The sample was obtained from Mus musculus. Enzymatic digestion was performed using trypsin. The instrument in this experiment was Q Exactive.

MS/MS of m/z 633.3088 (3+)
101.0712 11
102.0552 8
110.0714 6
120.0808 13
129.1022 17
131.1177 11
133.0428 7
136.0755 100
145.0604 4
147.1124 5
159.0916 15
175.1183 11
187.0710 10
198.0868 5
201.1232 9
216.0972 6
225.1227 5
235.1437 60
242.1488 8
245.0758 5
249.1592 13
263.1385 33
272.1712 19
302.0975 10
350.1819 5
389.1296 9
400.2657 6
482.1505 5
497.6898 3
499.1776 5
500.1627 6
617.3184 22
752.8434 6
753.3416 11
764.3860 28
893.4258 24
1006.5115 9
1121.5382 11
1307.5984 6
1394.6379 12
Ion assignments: 175.1183 y1; 272.1712 y2; 400.2657 y3; 617.3184 y5; 764.3860 y6; 893.4258 y7; 1006.5115 y8; 1121.5382 y9; 1307.5984 y11; 1394.6379 y12; 263.1385 b2; 752.8434 y13-H2O^2; 753.3416 y13-NH3^2; 235.1437 a2; 145.0604 internal-SG; 187.0710 internal-GE; 198.0868 internal-QS-H2O; 216.0972 internal-QS; 242.1488 internal-IQ; 245.0758 internal-ED; 302.0975 internal-GED; 389.1296 internal-SGED; 101.0712 imm(Q); 102.0552 imm(E); 120.0808 imm(F); 133.0428 imm(C(cam)); 136.0755 imm(Y)
Putative IDs:
1. VYIQSGEDIEFGC(+57.02)KPR | confident
Calculated mass: 1896.9040 Da
Precursor error: +0.3 ppm
Matched intensity: 81%
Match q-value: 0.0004
Species: Mus musculus